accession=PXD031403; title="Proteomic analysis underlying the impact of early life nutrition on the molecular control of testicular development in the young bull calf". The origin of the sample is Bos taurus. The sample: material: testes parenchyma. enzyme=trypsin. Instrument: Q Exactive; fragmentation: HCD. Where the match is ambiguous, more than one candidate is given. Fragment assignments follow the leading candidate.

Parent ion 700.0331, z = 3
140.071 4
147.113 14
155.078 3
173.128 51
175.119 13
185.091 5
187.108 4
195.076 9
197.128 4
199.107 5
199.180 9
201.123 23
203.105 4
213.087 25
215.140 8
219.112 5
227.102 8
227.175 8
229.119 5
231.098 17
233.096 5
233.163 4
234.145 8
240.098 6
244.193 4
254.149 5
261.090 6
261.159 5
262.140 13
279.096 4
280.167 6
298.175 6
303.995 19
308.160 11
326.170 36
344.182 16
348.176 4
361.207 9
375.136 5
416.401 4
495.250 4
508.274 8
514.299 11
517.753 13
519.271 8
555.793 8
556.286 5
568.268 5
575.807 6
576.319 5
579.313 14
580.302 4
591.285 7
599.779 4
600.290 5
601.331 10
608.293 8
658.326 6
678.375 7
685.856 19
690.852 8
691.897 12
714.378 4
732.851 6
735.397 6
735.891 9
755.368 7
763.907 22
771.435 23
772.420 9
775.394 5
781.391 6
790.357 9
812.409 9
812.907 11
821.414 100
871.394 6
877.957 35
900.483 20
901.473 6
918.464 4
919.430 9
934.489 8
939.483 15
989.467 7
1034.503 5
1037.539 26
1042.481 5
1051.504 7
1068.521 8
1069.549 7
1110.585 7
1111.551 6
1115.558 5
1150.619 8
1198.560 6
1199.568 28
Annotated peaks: LS-CO internal = 173.128, y(1)+ = 175.119, SP internal = 185.091, TL-H2O internal = 197.128, LL-CO internal = 199.180, LS internal = 201.123, a(2)+ = 203.105, b(2)-H2O+ = 213.087, TL internal = 215.140, LL internal = 227.175, LN(deam) internal = 229.119, b(2)+ = 231.098, LSP-H2O internal = 280.167, LSP internal = 298.175, b(3)-H2O+ = 326.170, b(3)+ = 344.182, y(4)+ = 514.299, y(9)++ = 519.271, y(10)++ = 575.807, y(5)+ = 601.331, y(12)++ = 685.856, y(13)++ = 735.397, y(14)++ = 763.907, y(7)+ = 771.435, y(15)-H2O++ = 812.409, y(15)-NH3++ = 812.907, y(15)++ = 821.414, y(16)++ = 877.957, y(8)+ = 900.483, y(17)++ = 934.489, y(9)+ = 1037.539, y(10)+ = 1150.619
Interpretation: ETLLN(deam)GVGYLHEGLSPLER
Conf.: 0.99
Modifications: deamidation on N5; Calculated mass: 2097.0742 Da; Error: +1.5 ppm; Bonds covered: 13 of 18; Source protein: U5 small nuclear ribonucleoprotein 200 kDa helicase (SNRNP200, E1BH78); Position in protein: 1611-1629; Protein's organism: Bos taurus